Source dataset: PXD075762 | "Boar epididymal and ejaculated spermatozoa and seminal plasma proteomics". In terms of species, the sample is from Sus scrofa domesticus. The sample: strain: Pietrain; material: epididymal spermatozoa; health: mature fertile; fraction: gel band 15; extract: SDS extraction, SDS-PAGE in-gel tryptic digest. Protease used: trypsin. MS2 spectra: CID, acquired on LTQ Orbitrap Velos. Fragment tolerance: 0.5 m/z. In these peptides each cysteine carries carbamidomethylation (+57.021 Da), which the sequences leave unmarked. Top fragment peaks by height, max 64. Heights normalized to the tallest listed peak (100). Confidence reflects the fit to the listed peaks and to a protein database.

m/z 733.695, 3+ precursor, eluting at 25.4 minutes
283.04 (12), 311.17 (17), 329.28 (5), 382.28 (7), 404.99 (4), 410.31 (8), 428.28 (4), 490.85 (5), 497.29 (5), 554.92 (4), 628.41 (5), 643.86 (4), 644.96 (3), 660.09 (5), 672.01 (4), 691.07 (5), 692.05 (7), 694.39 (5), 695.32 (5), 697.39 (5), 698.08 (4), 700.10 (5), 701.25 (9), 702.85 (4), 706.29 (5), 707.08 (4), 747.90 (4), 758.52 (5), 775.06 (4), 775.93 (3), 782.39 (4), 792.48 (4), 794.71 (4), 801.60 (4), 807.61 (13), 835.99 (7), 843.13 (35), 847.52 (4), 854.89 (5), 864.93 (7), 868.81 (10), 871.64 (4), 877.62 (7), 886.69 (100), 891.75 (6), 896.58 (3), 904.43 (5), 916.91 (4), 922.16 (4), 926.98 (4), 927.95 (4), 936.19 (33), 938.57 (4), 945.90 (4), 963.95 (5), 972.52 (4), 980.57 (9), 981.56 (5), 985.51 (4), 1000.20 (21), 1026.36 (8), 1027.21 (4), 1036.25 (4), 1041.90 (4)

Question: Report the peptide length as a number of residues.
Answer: A total of 21 residues.

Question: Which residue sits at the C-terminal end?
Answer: Histidine, i.e. H.

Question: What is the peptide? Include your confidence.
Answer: EAGAVSATQM[Oxidation]EKPTSPSVQKH
Match probability: 99%
Lower-ranked matches: n/a

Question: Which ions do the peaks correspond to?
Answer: 886.69 y16 2+, 843.13 y15 2+, 936.19 y17 2+, 1000.20 y19 2+, 311.17 b4-H2O, 807.61 y14 2+, 980.57 y9, 410.31 b5-H2O, 329.28 b4, 981.56 y9 isotope, 782.39 y7, 428.28 b5, 554.92 y10 2+

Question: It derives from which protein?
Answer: Membrane cofactor protein (LOC100736569, A0A8D1VQH9), residues 408 to 428.

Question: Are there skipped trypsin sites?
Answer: 1 (after K20).

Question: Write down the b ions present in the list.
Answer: b4 and b5.